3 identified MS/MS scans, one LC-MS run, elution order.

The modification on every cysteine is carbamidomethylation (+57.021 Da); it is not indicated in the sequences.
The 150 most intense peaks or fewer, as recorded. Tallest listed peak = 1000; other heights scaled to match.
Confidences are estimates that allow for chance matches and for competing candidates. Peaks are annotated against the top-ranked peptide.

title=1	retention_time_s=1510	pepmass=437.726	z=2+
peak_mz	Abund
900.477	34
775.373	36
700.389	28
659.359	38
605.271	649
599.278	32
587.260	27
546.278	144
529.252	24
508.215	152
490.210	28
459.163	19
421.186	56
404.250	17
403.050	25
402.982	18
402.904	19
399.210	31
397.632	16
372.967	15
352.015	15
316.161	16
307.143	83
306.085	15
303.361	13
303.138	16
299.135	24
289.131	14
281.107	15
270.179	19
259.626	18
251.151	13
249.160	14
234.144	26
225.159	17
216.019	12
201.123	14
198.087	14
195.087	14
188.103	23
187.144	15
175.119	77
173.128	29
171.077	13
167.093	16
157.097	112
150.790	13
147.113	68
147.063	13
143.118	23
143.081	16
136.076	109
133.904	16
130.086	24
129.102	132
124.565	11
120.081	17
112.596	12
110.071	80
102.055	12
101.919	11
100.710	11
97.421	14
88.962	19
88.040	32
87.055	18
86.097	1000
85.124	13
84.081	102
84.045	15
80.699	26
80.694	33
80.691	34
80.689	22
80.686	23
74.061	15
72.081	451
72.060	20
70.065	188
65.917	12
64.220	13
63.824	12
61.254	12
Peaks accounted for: 70.065 (imm(P)), 72.081 (imm(V)), 84.081 (imm(K-NH3)), 86.097 (imm(L/I)), 87.055 (imm(N)), 129.102 (a2), 130.086 (y1-NH3), 147.113 (y1), 157.097 (b2), 270.179 (b3), 289.131 (y2-H2O), 299.135 (int(PSN)), 303.138 (y5^2), 307.143 (y2), 421.186 (y3), 459.163 (int(PSNC)), 490.210 (y4-H2O), 508.215 (y4), 587.260 (y5-H2O), 605.271 (y5), 775.373 (y7)
Sequence: VGLPSNCK
Est. probability: 0.99
Other candidates: nothing close
Theoretical neutral mass: 873.4378 Da
Matched intensity: 68%
Backbone bonds with an ion: 7 of 7
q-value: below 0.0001
Precursor neutral mass: 873.437 Da
Residues the ladder does not order: none

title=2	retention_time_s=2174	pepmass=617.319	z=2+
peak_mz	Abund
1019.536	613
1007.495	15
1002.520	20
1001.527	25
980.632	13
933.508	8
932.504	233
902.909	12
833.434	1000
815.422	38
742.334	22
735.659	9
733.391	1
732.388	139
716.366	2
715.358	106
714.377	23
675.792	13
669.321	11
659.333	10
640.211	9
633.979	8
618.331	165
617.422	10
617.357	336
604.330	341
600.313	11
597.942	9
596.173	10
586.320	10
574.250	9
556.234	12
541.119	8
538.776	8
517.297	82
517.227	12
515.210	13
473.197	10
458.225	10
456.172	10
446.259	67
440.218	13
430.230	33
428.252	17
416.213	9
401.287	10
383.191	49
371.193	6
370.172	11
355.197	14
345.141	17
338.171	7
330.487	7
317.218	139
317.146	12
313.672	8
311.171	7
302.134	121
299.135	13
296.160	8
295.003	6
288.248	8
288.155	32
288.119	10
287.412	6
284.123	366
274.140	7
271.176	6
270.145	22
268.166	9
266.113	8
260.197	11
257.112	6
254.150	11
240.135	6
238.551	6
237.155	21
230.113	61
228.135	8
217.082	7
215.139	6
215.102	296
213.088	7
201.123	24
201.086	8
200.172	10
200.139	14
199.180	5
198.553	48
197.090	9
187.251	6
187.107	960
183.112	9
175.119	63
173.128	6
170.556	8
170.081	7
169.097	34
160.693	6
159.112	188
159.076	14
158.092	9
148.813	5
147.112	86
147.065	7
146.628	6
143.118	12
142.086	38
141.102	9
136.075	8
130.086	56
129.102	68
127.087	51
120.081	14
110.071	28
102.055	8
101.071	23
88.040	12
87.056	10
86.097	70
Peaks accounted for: 86.097 (imm(L/I)), 88.040 (a1), 101.071 (imm(Q)), 102.055 (imm(E)), 129.102 (y1-H2O), 130.086 (y1-NH3), 147.112 (y1), 159.076 (int(SA)), 173.128 (int(VT-CO)), 183.112 (int(VT-H2O)), 187.107 (a2), 197.090 (b2-H2O), 201.086 (int(AE)), 201.123 (int(VT)), 215.102 (b2), 230.113 (int(TQ)), 260.197 (y2), 270.145 (int(SVT-H2O)), 274.140 (a3), 284.123 (b3-H2O), 288.119 (int(SAE)), 288.155 (int(SVT)), 299.135 (int(TQS-H2O)), 302.134 (b3), 317.146 (int(TQS)), 317.218 (y3), 345.141 (int(SAEG)), 371.193 (int(AEGI)), 383.191 (b4-H2O), 416.213 (int(SVTQ)), 428.252 (y4-H2O), 446.259 (y4), 517.297 (y5), 586.320 (y6-H2O), 604.330 (y6), 714.377 (y7-H2O), 715.358 (y7-NH3), 716.366 (y7-NH3+i), 732.388 (y7), 733.391 (y7+i), 815.422 (y8-H2O), 833.434 (y8), 932.504 (y9), 933.508 (y9+i), 1001.527 (y10-H2O), 1019.536 (y10)
Sequence: DVSVTQSAEGIK
Est. probability: 0.99
Other candidates: nothing close
Theoretical neutral mass: 1232.6248 Da
Matched intensity: 77%
Backbone bonds with an ion: 10 of 11
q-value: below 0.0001
Precursor neutral mass: 1232.623 Da
Residues the ladder does not order: D1-V2

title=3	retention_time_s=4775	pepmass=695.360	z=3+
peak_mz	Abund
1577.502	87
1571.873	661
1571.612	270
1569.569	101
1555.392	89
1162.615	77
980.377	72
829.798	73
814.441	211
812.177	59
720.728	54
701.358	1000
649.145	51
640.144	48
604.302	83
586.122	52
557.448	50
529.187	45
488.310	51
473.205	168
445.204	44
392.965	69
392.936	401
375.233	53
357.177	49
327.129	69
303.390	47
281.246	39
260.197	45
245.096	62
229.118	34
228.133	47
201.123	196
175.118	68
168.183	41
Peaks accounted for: 175.118 (y1), 201.123 (a2), 229.118 (b2), 327.129 (int(PND)), 357.177 (b3), 375.233 (y3), 473.205 (int(PM(+15.99)LD)), 604.302 (y5), 701.358 (y6), 814.441 (y7)
Sequence: DIQPM(+15.99)LDLNTLLPNDLSR
Est. probability: 0.90
Other candidates: nothing close
Theoretical neutral mass: 2083.0620 Da
Matched intensity: 42%
Backbone bonds with an ion: 7 of 17
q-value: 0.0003
Precursor neutral mass: 2083.058 Da
Residues the ladder does not order: D1-I2, P4-L11, N14-D15, L16-S17

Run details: Organism: Schistosoma mansoni. Dissected worm fragments were sonicated, denatured with RapiGest, reduced, alkylated and trypsin-digested; 700 ng of peptides per run were separated over a 90 min gradient on a Q Exactive HF in positive mode with Top16 DDA. Sample conditions: material: esophageal fragment of adult worm; time: adult, 45 days after mouse infection. Protease for the digest: trypsin. Instrument = Q Exactive HF.